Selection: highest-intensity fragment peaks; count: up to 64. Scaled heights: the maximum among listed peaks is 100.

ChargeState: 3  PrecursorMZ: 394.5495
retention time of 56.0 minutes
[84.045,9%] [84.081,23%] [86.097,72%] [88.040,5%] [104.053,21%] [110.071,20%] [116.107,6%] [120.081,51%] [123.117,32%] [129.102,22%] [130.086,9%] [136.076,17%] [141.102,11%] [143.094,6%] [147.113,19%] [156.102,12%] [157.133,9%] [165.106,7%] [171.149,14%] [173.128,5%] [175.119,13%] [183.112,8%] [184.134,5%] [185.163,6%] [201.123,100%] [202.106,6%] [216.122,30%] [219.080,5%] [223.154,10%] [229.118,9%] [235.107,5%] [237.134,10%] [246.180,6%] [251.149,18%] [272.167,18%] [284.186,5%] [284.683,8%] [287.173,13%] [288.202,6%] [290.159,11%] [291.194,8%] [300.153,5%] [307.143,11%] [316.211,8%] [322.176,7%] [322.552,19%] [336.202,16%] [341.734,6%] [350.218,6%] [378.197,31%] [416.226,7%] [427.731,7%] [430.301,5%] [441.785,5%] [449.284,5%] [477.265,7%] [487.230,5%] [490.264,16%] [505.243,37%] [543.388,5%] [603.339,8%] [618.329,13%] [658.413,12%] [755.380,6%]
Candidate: DIVVHLPTC(+57.02)K (prob. 50%); alternatively DLVVHLPTC(+57.02)K (prob. 50%)
Assigned peaks under the best match: K-17 immonium = 84.081; L/I immonium = 86.097; a1 = 88.040; H immonium = 110.071; y1-18 = 129.102; y1-17 = 130.086; y1 = 147.113; a2 = 201.123; b2 = 229.118; y2 = 307.143; VVH internal = 336.202; VHL internal = 350.218; y6^2+ = 378.197; y7^2+ = 427.731; IVVH internal = 449.284; y8^2+ = 477.265; y4-18 = 487.230; y4 = 505.243; y5 = 618.329; y6 = 755.380

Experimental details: enzyme=trypsin. How were the spectra acquired? On Q Exactive HF-X, using HCD.